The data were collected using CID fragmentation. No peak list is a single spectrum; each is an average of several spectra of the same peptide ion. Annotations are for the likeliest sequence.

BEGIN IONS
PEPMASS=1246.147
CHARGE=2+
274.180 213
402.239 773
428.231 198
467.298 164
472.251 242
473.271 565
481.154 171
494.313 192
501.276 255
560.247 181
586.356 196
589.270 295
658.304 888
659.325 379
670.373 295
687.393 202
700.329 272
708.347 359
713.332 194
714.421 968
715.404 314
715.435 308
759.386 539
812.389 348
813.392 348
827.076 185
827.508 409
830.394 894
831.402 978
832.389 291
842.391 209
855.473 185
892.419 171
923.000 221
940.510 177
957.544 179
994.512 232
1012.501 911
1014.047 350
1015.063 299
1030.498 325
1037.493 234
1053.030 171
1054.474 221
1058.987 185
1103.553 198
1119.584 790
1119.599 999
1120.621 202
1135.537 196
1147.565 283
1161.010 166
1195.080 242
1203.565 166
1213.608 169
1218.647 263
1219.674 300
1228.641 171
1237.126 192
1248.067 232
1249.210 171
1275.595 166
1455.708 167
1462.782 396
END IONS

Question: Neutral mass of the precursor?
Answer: First m/z − 1.00728, then × 2: 2490.279 Da.

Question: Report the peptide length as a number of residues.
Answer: Residues: 23.

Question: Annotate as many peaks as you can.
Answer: 274.180 y2 | 402.239 y3 | 472.251 b4 | 473.271 y4 | 586.356 y5 | 658.304 b6 | 714.421 y6 | 715.435 y6 13C | 759.386 b7 | 812.389 b8-H2O | 813.392 b8-H2O 13C | 827.508 y7 | 830.394 b8 | 831.402 y15^2 | 1012.501 b10-H2O | 1030.498 b10 | 1119.599 y9 | 1218.647 y10 | 1237.126 precursor-H2O^2

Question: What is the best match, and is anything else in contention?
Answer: {"VVLC[+57.0215]DATASLGDAVYELQLAQVR": "99%"}